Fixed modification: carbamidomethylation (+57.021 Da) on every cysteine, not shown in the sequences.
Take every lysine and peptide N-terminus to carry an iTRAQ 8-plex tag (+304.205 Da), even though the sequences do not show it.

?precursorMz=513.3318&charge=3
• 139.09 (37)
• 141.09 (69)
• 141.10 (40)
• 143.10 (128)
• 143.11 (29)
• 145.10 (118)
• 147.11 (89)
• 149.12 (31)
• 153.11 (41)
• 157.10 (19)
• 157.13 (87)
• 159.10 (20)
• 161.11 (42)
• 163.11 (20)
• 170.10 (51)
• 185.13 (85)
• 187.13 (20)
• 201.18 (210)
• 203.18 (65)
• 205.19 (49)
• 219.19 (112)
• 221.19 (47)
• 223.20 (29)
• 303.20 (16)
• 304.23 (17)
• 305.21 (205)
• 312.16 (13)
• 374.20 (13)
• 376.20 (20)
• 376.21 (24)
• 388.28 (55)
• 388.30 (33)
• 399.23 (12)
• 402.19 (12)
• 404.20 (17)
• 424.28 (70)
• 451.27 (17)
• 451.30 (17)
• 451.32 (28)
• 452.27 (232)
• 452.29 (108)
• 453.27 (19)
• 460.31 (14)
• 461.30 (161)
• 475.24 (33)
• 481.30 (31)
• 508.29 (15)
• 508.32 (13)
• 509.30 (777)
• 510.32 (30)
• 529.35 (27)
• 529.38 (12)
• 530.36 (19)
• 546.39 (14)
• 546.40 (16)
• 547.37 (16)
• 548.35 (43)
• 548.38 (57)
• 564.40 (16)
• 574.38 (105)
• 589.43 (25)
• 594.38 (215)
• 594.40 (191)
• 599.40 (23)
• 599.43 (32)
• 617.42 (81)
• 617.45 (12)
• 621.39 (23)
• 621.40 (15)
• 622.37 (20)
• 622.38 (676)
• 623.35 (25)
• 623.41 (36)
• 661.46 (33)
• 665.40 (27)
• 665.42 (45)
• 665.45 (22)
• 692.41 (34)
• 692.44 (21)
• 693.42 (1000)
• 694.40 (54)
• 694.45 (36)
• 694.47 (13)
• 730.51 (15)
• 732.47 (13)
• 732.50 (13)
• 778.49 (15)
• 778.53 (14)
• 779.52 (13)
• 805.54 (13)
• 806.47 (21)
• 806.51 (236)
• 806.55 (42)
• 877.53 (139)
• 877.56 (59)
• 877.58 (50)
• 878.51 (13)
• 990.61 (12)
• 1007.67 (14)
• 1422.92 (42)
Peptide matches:
  FGLAIALKP, secure
Mods: only the fixed ones
Chemical formula: C60[13C]14H124N16[15N]2O16
Calculated monoisotopic mass: 1536.9853 Da
Intensity explained: 53%
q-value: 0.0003
Precursor neutral mass: 1536.974 Da
Annotated peaks:
693.42,b4+
509.30,b2+
622.38,b3+
806.51,b5+
452.27,b1+
594.40,a3+
157.13,int LA-CO
185.13,int LA
617.42,int ALK
424.28,a1+
877.56,b6+
548.38,y2+
665.42,a4+
1422.92,b8+
661.46,y3+
481.30,a2+
530.36,y2-H2O+
730.51,int IALK
546.39,int LK
732.50,y4+

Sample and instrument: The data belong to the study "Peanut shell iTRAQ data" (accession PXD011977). Sample origin: Arachis hypogaea. The sample: run type: fraction series; material: shell; extract: high-pH reversed-phase peptide fraction; itraq channels: mixed treatment conditions. Digestion of the proteins employed trypsin. The instrument was TripleTOF 5600.